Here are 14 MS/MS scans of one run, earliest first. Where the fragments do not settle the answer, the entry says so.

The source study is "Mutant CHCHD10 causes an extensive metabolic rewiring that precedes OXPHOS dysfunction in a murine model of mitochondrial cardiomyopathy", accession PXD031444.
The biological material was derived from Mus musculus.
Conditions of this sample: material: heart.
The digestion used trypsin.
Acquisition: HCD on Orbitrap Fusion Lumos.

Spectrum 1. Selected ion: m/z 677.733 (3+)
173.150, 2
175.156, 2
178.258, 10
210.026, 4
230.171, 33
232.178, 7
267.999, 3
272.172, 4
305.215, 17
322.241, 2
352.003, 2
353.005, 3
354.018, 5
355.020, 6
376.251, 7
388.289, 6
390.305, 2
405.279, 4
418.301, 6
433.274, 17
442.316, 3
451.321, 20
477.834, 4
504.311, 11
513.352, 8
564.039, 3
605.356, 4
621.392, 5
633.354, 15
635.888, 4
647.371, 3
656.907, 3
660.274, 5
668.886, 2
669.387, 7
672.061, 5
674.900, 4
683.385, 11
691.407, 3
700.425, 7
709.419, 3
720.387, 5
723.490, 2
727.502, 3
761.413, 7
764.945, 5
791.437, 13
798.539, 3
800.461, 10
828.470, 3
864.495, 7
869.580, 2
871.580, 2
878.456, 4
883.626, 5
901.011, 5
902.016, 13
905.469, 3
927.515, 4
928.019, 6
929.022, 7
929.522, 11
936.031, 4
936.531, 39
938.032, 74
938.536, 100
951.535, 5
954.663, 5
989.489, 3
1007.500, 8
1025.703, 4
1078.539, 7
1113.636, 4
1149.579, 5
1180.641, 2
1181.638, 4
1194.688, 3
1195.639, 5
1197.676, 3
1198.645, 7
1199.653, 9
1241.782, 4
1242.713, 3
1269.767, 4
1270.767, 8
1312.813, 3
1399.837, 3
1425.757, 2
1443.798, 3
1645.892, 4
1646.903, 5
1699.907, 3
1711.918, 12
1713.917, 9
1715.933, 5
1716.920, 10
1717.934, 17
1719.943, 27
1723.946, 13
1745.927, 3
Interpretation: (tmtpro)-AQEQPGK(tmtpro)PSVQPR via the M+1 peak
P(correct): 0.40
Fragment assignments: 305.215 intact tag, 633.354 b3+, 504.311 b2+, 683.385 y6+, 1270.767 y9+ iso1, 761.413 b4+, 376.251 b1+, 1269.767 y9+, 272.172 y2+, 605.356 a3+

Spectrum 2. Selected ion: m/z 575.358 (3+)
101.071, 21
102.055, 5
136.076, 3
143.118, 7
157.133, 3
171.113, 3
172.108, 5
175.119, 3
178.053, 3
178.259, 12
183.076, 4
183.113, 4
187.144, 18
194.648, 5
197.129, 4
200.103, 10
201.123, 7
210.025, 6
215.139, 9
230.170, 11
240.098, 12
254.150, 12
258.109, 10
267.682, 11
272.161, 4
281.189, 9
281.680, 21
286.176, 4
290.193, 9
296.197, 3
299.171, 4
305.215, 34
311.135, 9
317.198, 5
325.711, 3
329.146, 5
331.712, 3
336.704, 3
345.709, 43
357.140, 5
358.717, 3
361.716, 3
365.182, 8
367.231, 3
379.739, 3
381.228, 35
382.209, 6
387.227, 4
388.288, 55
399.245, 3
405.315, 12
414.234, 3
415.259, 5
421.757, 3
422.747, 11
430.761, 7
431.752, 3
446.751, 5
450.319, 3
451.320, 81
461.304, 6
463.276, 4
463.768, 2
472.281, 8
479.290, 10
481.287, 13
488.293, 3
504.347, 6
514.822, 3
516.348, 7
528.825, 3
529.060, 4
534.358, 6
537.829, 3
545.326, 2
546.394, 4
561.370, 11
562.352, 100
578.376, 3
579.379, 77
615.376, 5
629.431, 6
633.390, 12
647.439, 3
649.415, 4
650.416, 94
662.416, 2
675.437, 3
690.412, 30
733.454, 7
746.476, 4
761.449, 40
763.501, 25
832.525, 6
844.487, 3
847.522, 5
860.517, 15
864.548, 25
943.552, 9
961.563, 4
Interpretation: K(tmtpro)EQAVTLAQK(tmtpro)
P(correct): 0.85
Next best: (tmtpro)-KEQAVTLAQK(tmtpro) (confidence 0.10)
Modified residues: a TMTpro tag on K1 and a TMTpro tag on K10; Chemical formula: C64[13C]14H136N16[15N]4O22; Monoisotopic mass: 1723.0489 Da; Species: Mus musculus
Fragment assignments for the first candidate: 562.352 b2+, 650.416 y3+, 451.320 y1+, 579.379 y2+, 345.709 b3++, 761.449 b4+, 381.228 b4++, 305.215 intact tag, 690.412 b3+, 864.548 y5+, 763.501 y4+, 281.680 b2++, 101.071 imm. Q, 187.144 int TL-CO, 860.517 b5+, 481.287 b6++, 633.390 y3-NH3+, 254.150 int AVT-H2O, 405.315 a1+, 240.098 int EQ-H2O, 561.370 y2-H2O+, 200.103 int QA, 258.109 int EQ, 290.193 y2++, 215.139 int TL, 311.135 int EQA-H2O, 943.552 b6-H2O+, 472.281 b6-H2O++, 143.118 int AV-CO, 733.454 a4+, 201.123 int VT, 430.761 b5++, 832.525 a5+, 534.358 a2+, 317.198 y3-NH3++, 329.146 int EQA, 102.055 imm. E, 172.108 int QA-CO, 847.522 y5-NH3+, 183.113 int VT-H2O, 961.563 b6+, 272.161 int AVT, 299.171 int QAV, 286.176 int TLA, 746.476 y4-NH3+, 197.129 int TL-H2O, 421.757 b5-H2O++, 325.711 y3++, 171.113 int AV, 336.704 b3-H2O++, 537.829 b7++, 528.825 b7-H2O++, 414.234 int TLAQ, 545.326 b2-NH3+, 662.416 a3+

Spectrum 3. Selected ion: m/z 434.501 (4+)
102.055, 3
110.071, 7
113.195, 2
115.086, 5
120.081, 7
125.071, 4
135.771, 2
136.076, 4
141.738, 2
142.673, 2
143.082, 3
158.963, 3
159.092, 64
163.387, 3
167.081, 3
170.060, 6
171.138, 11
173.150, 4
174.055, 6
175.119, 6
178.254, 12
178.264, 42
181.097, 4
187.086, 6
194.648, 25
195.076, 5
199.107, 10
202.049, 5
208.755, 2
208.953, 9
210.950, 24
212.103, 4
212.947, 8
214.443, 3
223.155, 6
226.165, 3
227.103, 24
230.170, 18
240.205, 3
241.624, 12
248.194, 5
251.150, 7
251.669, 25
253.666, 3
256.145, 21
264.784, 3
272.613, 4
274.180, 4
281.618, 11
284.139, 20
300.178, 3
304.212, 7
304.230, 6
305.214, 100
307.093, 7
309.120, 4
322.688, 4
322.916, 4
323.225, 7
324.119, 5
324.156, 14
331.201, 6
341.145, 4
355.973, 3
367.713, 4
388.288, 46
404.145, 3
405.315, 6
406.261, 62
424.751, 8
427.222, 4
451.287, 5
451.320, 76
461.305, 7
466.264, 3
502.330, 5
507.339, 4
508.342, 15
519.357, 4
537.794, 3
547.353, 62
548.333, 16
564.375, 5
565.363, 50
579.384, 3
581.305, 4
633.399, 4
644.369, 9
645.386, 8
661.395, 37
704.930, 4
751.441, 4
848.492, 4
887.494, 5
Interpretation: K(tmtpro)NNPEPWNK(tmtpro)
P(correct): 0.80
Fragment assignments: 305.214 intact tag, 451.320 y1+, 159.092 imm. W, 547.353 b2+, 565.363 y2+, 661.395 b3+, 548.333 y2-NH3+, 324.156 int PEP, 644.369 b3-NH3+, 424.751 y4++, 331.201 b3++, 405.315 a1+, 887.494 b5+, 341.145 int NPE, 274.180 b2++, 751.441 y3+, 367.713 y3-NH3++, 633.399 a3+, 322.688 b3-NH3++, 848.492 y4+, 519.357 a2+, 102.055 imm. E, 537.794 y6++, 226.165 y1++

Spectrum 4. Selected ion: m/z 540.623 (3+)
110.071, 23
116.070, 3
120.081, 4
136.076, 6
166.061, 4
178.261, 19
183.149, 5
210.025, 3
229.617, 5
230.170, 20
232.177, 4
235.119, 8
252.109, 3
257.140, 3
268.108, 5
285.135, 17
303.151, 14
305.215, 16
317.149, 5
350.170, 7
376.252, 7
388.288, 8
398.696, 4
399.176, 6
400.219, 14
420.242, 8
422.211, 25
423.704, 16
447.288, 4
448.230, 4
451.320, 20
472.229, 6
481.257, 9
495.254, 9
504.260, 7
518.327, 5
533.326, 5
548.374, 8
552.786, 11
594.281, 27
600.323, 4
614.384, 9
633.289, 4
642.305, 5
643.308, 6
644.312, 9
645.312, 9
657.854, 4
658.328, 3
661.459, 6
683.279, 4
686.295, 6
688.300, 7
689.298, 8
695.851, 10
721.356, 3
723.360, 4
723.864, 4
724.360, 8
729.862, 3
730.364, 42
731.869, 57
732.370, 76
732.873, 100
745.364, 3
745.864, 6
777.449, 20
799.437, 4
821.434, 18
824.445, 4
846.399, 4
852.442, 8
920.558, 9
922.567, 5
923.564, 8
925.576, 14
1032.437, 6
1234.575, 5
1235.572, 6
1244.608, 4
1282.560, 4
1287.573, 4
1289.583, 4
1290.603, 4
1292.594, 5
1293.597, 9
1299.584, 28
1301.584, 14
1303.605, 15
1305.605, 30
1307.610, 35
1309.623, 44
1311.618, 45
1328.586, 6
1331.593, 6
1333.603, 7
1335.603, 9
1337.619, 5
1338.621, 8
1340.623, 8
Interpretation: no reliable match

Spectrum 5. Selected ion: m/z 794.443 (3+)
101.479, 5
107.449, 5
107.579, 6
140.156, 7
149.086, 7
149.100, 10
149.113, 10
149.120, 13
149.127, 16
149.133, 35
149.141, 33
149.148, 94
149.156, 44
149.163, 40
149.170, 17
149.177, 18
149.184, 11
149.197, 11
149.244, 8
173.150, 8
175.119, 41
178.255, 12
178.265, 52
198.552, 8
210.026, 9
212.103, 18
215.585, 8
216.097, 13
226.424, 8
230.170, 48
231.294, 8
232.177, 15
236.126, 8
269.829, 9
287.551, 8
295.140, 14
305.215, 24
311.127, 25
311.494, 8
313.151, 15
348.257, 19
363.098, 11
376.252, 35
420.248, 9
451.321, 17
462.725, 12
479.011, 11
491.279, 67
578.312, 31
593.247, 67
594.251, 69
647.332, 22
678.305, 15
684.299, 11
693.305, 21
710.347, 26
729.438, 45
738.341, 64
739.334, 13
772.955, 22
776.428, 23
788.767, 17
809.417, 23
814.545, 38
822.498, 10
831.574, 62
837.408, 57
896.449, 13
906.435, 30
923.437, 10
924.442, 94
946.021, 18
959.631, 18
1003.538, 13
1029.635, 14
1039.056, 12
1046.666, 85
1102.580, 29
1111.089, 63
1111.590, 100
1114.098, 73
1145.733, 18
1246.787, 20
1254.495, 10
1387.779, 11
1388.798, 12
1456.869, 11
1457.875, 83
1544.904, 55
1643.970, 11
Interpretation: unassigned

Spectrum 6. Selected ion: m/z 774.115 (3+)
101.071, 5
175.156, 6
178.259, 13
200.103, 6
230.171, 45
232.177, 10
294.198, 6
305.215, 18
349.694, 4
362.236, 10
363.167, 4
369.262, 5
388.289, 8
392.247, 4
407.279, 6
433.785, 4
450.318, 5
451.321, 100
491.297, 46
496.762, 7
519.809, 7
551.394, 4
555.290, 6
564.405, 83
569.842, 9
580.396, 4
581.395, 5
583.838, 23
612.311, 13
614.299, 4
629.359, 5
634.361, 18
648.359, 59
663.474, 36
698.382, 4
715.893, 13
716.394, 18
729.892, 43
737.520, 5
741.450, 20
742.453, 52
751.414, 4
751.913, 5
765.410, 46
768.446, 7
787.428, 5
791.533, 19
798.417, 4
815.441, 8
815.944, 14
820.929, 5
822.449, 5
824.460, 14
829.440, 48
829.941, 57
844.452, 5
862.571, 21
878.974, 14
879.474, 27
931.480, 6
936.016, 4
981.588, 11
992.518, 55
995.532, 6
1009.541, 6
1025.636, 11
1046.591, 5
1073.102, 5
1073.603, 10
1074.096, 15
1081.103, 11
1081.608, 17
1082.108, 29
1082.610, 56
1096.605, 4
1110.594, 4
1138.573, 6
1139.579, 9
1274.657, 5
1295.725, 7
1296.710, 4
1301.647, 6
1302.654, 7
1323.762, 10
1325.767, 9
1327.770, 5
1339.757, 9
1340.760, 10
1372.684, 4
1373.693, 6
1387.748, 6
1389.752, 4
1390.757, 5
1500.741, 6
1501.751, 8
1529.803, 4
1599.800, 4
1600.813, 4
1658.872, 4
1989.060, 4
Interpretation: (tmtpro)-K(tmtpro)EDGQEYAQVIK(tmtpro)
P(correct): 0.99
Modified residues: a TMTpro tag on the N-terminus, a TMTpro tag on K1 and a TMTpro tag on K12; Chemical formula: C85[13C]21H173N19[15N]6O31; Monoisotopic mass: 2319.3256 Da; Cleavage: one end was not made by the enzyme
Fragment assignments: 451.321 y1+, 564.405 y2+, 648.359 b6++, 829.941 b9++ iso1, 829.440 b9++, 491.297 b3++, 765.410 b8++, 729.892 b7++, 663.474 y3+, 879.474 b10++ iso1, 583.838 b5++, 862.571 y5+, 791.533 y4+, 305.215 intact tag, 878.974 b10++, 981.588 b3+, 1025.636 y6+, 1340.760 y9+ iso1, 1339.757 y9+, 768.446 p-NH3+++, 519.809 b4++, 200.103 int AQ, 369.262 b1++, 820.929 b9-NH3++, 101.071 imm. Q, 737.520 b1+, 1529.803 b8+, 363.167 int YAQ, 433.785 b2++

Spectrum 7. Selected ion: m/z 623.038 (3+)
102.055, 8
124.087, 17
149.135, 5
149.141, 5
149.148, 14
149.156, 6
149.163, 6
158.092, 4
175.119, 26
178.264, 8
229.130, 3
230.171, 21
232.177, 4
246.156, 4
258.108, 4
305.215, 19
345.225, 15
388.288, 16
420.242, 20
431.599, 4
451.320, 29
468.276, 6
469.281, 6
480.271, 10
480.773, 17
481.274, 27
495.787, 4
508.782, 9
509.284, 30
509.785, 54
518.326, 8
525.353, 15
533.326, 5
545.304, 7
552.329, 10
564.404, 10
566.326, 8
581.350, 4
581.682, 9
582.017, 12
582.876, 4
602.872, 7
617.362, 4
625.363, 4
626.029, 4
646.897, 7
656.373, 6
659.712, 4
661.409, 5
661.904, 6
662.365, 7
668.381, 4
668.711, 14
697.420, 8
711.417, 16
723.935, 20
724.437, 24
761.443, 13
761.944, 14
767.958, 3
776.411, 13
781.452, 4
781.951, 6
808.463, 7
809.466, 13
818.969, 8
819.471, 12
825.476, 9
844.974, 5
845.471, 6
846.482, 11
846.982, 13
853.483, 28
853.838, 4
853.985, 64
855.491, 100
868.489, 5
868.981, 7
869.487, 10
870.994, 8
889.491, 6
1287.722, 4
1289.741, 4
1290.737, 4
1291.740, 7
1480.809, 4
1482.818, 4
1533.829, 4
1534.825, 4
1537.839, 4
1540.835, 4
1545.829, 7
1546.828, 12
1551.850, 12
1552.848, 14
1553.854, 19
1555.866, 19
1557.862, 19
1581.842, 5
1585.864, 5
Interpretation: (tmtpro)-DLENLK(tmtpro)AEVAR via the M+1 peak
P(correct): 0.90
Modified residues: a TMTpro tag on the N-terminus and a TMTpro tag on K6; Chemical formula: C69[13C]14H142N18[15N]4O25; Monoisotopic mass: 1865.0868 Da; Species: Mus musculus
Fragment assignments: 175.119 y1+, 724.437 y10++ iso1, 723.935 y10++, 420.242 b1+, 305.215 intact tag, 345.225 y3+, 761.944 b8++ iso1, 761.443 b8++, 776.411 b4+, 102.055 imm. E, 602.872 y8++, 545.304 y5+, 662.365 b3+, 889.491 b5+, 533.326 b2+, 661.409 b6++, 246.156 y2+, 158.092 y1-NH3+, 229.130 y2-NH3+

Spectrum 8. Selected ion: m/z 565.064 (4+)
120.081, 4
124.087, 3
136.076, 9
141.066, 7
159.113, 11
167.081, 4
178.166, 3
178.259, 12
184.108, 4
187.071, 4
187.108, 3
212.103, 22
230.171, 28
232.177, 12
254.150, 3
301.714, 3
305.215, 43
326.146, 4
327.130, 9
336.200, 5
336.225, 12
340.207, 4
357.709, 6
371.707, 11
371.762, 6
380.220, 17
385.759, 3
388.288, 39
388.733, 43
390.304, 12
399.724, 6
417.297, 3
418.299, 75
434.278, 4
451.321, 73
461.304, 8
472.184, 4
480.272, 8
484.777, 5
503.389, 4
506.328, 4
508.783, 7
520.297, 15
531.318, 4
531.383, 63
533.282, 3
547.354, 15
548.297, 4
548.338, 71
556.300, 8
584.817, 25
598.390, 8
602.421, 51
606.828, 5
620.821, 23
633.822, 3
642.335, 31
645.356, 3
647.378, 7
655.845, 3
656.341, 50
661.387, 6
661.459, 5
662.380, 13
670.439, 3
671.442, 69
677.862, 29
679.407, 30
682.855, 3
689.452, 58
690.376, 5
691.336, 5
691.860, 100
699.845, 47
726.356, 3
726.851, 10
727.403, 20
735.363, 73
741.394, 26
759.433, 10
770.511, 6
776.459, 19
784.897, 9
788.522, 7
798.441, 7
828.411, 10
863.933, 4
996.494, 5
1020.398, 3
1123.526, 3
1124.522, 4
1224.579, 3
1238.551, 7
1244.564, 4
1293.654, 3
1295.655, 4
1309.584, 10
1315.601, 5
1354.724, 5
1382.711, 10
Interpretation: unassigned

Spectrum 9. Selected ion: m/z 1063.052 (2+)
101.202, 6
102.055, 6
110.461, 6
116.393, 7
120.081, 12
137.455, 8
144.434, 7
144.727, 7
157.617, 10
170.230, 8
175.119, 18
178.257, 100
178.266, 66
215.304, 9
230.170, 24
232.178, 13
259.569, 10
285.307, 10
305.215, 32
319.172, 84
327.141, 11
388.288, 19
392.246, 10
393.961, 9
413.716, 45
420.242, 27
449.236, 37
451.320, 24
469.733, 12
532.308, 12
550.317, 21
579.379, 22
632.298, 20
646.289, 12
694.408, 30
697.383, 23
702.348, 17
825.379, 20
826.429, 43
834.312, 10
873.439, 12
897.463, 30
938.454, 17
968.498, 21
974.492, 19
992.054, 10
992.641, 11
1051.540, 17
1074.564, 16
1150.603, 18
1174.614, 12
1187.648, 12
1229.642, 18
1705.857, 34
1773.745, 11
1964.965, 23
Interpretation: (tmtpro)-DGTC(cam)SLLVTGLAPTDSGR via the M+1 peak
P(correct): 0.99
Modified residues: a TMTpro tag on the N-terminus and carbamidomethylation on C4; Chemical formula: C82[13C]7H151N23[15N]2O32S; Monoisotopic mass: 2123.0853 Da; Species: Mus musculus
Fragment assignments: 319.172 y3+, 305.215 intact tag, 420.242 b1+, 550.317 a3+, 825.379 b5+, 632.298 y6+, 974.492 y10+, 175.119 y1+, 1150.603 b8+, 938.454 b6+, 1051.540 b7+, 873.439 y9+, 392.246 a1+

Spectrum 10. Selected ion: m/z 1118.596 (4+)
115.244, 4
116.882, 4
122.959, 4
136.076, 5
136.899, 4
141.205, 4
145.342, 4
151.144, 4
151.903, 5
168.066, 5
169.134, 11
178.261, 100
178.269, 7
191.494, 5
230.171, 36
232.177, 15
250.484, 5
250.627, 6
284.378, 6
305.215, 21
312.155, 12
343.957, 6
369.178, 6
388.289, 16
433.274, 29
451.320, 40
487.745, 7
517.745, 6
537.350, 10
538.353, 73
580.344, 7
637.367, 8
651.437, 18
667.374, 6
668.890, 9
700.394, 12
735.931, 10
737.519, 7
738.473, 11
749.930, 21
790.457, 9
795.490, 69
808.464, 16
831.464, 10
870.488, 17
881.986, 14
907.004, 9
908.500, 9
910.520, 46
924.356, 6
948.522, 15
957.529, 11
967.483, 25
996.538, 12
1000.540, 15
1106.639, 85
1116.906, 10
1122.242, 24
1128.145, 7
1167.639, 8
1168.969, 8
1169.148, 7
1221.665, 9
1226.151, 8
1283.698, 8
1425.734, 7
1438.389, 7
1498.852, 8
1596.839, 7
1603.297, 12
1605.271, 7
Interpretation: (tmtpro)-QFSANDK(tmtpro)VYTVEK(tmtpro)ADNFEYSDPVDGSISK(tmtpro) via the M+1 peak
P(correct): 0.95
Modified residues: a TMTpro tag on the N-terminus, a TMTpro tag on K7, a TMTpro tag on K13 and a TMTpro tag on K29; Chemical formula: C175[13C]28H313N39[15N]8O64; Monoisotopic mass: 4469.3385 Da; Species: Mus musculus
Fragment assignments: 1106.639 y8+, 538.353 y2+, 795.490 y5+, 910.520 y6+, 451.320 y1+, 433.274 b1+, 967.483 b6+, 1122.242 b21+++, 305.215 intact tag, 749.930 b8++, 651.437 y3+, 870.488 b15+++, 808.464 b13+++, 1000.540 b18+++, 881.986 b10++, 312.155 int DPV, 700.394 b7++, 738.473 y4+, 957.529 b17+++, 831.464 b9++, 1221.665 y9+, 908.500 b16+++, 1498.852 b8+, 580.344 b2+, 667.374 b3+, 369.178 int PVDG, 136.076 imm. Y

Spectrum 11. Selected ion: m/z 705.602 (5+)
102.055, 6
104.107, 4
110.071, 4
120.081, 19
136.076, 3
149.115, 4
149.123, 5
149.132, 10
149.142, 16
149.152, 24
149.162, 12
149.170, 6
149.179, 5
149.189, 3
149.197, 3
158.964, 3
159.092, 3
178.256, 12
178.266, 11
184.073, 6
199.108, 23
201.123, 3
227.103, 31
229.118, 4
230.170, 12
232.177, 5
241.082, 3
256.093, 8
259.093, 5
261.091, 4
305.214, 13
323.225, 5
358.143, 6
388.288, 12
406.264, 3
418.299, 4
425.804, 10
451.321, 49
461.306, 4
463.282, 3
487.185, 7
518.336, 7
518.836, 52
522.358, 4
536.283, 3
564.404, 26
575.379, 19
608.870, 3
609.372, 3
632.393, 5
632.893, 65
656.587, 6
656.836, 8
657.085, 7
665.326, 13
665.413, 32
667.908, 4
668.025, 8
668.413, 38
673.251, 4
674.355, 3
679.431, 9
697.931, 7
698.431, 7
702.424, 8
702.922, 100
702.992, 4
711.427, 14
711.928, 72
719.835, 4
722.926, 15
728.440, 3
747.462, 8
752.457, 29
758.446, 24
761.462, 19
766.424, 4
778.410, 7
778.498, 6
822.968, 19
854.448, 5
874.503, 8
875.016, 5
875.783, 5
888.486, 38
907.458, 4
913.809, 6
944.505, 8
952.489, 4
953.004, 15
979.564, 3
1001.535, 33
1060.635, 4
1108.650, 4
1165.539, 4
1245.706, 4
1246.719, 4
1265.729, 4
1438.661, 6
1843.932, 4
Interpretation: (tmtpro)-LK(tmtpro)GEIDASVPEMEADLRGPQVDIK(tmtpro) via the M+1 peak
P(correct): 0.99
Modified residues: a TMTpro tag on the N-terminus, a TMTpro tag on K2 and a TMTpro tag on K24; Chemical formula: C136[13C]21H263N33[15N]6O48S; Monoisotopic mass: 3521.9585 Da; Species: Mus musculus
Fragment assignments: 702.922 b8-H2O++, 711.928 b8++, 632.893 b6++, 518.836 b4++, 451.321 y1+, 888.486 y13++, 668.413 b7++, 1001.535 y15++, 665.413 y9++, 227.103 int PE, 752.457 b9-H2O++, 564.404 y2+, 758.446 y11++, 199.108 int PE-CO, 761.462 b9++, 822.968 y12++, 575.379 b5++, 722.926 y10++, 953.004 y14++, 305.214 intact tag, 425.804 b2++, 679.431 y3+, 874.503 b11++, 668.025 y15+++, 487.185 int PEME, 778.498 y4+, 102.055 imm. E, 358.143 int PEM, 1060.635 y7+, 418.299 b1+, 229.118 int ID, 261.091 int EM, 673.251 int PEMEAD, 609.372 y8++ iso1, 608.870 y8++, 201.123 int ID-CO

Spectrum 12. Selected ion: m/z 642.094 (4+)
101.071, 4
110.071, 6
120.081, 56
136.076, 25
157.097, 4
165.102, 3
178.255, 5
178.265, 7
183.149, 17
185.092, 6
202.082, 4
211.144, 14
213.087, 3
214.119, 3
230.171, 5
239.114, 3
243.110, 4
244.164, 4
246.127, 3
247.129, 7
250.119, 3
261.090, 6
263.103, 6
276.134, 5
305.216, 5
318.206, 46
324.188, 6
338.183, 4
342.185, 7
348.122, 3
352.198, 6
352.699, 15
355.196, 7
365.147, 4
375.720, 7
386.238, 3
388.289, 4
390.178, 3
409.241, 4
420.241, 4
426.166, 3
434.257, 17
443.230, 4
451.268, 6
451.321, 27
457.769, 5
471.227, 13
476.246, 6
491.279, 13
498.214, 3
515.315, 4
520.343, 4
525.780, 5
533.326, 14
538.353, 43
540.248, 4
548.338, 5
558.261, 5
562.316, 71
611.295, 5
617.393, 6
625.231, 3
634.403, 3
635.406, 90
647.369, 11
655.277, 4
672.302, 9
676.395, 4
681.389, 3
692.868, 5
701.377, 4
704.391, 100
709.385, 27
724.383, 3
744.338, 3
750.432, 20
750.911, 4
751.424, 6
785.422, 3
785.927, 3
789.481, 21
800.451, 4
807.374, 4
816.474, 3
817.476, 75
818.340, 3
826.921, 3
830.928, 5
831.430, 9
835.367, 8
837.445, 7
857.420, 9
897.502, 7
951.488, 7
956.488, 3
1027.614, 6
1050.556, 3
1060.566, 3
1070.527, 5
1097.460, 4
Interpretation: (tmtpro)-EVNGLPIM(ox)ESNYFDPSK(tmtpro) via the M+1 peak
P(correct): 0.85
Next best: (tmtpro)-EVNGLPIM(ox)ESN(deam)YFDPSK(tmtpro) (confidence 0.05)
Modified residues: a TMTpro tag on the N-terminus, oxidation on M8 and a TMTpro tag on K17; Chemical formula: C102[13C]14H180N22[15N]4O36S; Monoisotopic mass: 2563.3125 Da; Species: Mus musculus
Fragment assignments for the first candidate: 704.391 b4+, 635.406 y3+, 817.476 b5+, 120.081 imm. F, 318.206 y3++, 538.353 y2+, 451.321 y1+, 136.076 imm. Y, 789.481 a5+, 750.432 y4+, 183.149 int LP-CO, 434.257 b1+, 211.144 int LP, 533.326 b2+, 647.369 b3+, 375.720 y4++, 897.502 y5+, 1027.614 b7+, 263.103 int FD, 185.092 int PS, 617.393 y3-H2O+, 305.216 intact tag, 202.082 int SN, 515.315 b2-H2O+, 157.097 int PS-CO, 676.395 a4+, 365.147 int SNY, 520.343 y2-H2O+, 800.451 b5-NH3+, 214.119 int VN, 213.087 int DP, 1060.566 y6+, 426.166 int YFD

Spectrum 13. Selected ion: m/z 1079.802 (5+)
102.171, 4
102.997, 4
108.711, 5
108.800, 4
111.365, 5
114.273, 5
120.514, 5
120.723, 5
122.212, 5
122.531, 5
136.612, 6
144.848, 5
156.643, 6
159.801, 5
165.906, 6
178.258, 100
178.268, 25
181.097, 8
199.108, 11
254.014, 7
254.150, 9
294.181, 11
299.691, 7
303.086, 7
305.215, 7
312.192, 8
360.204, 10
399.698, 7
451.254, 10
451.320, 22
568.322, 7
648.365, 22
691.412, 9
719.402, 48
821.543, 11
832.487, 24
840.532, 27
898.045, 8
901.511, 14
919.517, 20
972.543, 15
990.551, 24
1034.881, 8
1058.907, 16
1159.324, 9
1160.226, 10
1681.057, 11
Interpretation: (tmtpro)-NTAGAISAPSESTGTIIC(cam)K(tmtpro)DEYEAPTIVLDPTIK(tmtpro)DGLTVK(tmtpro) via the M+2 peak
P(correct): 0.60
Fragment assignments: 719.402 b5+, 840.532 y10++, 990.551 b8+, 832.487 b6+, 648.365 b4+, 451.320 y1+, 919.517 b7+, 972.543 b8-H2O+, 901.511 b7-H2O+, 294.181 int PTI-H2O, 821.543 y5+, 312.192 int PTI, 898.045 y11++, 305.215 intact tag

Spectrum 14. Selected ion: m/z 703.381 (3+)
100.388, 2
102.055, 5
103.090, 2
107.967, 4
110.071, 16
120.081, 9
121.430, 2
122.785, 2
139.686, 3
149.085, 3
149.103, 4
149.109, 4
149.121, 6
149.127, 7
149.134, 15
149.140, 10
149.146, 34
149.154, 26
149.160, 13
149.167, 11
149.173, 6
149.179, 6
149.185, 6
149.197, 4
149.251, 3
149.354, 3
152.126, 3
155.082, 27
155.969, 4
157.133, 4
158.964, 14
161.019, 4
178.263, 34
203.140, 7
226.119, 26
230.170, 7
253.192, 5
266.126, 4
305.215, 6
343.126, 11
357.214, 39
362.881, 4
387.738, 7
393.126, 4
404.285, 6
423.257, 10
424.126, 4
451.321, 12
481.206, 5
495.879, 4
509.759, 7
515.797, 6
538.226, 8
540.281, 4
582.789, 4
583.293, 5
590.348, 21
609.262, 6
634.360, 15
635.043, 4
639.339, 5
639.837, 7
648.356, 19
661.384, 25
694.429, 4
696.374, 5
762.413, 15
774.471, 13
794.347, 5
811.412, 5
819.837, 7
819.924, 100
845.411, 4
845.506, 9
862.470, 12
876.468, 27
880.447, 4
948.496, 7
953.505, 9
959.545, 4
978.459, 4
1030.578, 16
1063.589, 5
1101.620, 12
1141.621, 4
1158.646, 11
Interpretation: (tmtpro)-VADALANAAGHLDDLPGAL
P(correct): 0.99
Modified residues: a TMTpro tag on the N-terminus; Chemical formula: C86[13C]7H151N23[15N]2O30; Monoisotopic mass: 2107.1234 Da; Cleavage: one end was not made by the enzyme
Fragment assignments: 819.924 b14++, 357.214 y4+, 876.468 b15++, 155.082 int PG, 226.119 int PGA, 661.384 b4+, 590.348 b3+, 648.356 b11++, 1030.578 b8+, 110.071 imm. H, 762.413 b13++, 774.471 b5+, 1101.620 b9+, 1158.646 b10+, 953.505 b17++, 845.506 b6+, 203.140 y2+, 639.837 b11-NH3++, 305.215 intact tag, 404.285 b1+, 811.412 b14-NH3++, 481.206 int HLDD, 959.545 b7+, 1141.621 b10-NH3+, 266.126 int AGH